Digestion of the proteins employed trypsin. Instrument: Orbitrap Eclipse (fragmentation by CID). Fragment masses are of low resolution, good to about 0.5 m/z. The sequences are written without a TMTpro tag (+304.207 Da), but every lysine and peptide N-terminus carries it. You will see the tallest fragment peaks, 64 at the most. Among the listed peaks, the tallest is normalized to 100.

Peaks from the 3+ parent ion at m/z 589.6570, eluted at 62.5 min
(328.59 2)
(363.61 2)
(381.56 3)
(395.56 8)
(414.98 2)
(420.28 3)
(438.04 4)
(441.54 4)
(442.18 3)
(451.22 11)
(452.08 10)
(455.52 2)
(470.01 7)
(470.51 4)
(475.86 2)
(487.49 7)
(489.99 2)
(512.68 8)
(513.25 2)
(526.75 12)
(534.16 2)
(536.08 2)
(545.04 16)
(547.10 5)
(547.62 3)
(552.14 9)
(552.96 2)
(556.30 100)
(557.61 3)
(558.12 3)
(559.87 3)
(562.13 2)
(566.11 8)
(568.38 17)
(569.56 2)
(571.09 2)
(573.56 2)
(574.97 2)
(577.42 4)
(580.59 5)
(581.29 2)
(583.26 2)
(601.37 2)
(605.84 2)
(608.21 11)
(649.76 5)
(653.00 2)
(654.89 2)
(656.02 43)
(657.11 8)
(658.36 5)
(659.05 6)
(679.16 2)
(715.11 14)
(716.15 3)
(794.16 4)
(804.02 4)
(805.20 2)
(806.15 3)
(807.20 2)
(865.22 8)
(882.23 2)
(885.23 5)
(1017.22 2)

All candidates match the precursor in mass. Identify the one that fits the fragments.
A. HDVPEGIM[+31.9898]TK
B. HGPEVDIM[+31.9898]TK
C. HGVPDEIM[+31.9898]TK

HDVPEGIM[+31.9898]TK, listed as A. Number of matched b and y ions: 17 for A, 10 for B and 9 for C.

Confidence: good
Peak identities: y1 at 451.22; y2 at 552.14; y3 at 715.11; y5 at 885.23; y7(2+) at 556.30; y8(2+) at 605.84; b3 at 656.02; b5(2+) at 441.54; b6(2+) at 470.01; b7(2+) at 526.75; b8(2+) at 608.21; y2 M+1 at 552.96; b3 M+1 at 657.11; y3 M+1 at 716.15